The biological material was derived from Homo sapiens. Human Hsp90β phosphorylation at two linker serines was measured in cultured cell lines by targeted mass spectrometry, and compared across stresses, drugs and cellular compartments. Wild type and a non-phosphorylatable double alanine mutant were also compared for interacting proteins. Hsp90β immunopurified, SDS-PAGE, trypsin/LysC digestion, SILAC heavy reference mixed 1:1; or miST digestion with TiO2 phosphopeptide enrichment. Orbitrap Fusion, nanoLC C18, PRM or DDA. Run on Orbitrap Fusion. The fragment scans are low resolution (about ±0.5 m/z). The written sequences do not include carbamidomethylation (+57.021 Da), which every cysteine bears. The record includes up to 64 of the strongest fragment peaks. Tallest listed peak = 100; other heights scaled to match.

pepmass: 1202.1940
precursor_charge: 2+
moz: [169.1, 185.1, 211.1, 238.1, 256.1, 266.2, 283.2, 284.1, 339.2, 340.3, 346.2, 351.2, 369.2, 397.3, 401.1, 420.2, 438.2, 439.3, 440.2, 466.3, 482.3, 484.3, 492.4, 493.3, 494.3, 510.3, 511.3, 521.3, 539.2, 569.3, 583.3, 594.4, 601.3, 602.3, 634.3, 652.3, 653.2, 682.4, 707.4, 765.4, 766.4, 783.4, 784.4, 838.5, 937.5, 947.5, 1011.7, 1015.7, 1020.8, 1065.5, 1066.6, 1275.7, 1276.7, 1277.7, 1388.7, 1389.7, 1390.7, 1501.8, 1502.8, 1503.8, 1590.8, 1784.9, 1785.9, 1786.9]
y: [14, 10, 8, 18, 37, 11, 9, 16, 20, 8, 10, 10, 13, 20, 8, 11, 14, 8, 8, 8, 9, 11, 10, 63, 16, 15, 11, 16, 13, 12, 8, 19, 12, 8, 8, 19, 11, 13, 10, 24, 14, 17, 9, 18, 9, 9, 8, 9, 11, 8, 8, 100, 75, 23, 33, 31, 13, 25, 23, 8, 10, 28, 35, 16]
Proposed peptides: {"YSLPASPSVILPIQVMLTPLQK[Label:13C(6)15N(2)]": 0.99}
PTMs: a heavy SILAC label on K22
Error: -0.2 ppm
Taxon: Homo sapiens
Order not shown by the fragments: Y1-L3, P4-S6, P7-V9, P12-I13, P19-L20, Q21-K22
Ion assignments: 1275.7 y11, 1276.7 y11 13C, 493.3 y4, 1785.9 y16 13C, 1388.7 y12, 1389.7 y12 13C, 1784.9 y16, 1501.8 y13, 1502.8 y13 13C, 594.4 y5, 838.5 y7, 494.3 y4 13C, 601.3 b6-H2O, 266.2 y2-NH3, 1020.8 y19^2+, 346.2 b3-H2O, 707.4 y6, 283.2 y2, 1015.7 b10, 937.5 y8, 1011.7 y19-H2O^2+, 1065.5 y9